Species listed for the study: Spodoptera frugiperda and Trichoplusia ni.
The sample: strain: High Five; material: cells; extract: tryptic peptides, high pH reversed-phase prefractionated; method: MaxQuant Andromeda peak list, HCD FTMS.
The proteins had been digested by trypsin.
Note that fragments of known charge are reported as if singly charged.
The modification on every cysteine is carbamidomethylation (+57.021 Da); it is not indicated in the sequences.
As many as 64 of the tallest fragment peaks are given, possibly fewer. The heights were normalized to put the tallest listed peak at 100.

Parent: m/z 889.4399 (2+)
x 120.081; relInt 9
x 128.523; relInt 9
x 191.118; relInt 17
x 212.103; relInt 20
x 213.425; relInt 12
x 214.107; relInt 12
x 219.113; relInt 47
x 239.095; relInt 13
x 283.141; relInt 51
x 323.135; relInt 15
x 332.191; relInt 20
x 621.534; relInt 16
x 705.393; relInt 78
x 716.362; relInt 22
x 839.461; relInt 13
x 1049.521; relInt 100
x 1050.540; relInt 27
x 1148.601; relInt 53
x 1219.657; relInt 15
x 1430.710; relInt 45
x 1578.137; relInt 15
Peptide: FAEPNAVTNEPLYGQK (prob. 90%)
PTMs: none | Formula: C80H120N20O26 | Calculated monoisotopic mass: 1776.8683 Da | Share of listed intensity explained: 72% | Protein: DNA replication licensing factor MCM4 (LOC113503128, A0A7E5WIZ7) | Protein positions: 178-193 | Protein's organism: Trichoplusia ni | Neutral mass: 1776.865 Da | Order taken from the database: F1-A2, P4-A6, T8-E10, P11-Y13, G14-K16
Identified fragments: immonium F = 120.081, a2 = 191.118, internal PN = 212.103, b2 = 219.113, internal PNA = 283.141, y3 = 332.191, y6 = 705.393, y9 = 1049.521, y10 = 1148.601, y13 = 1430.710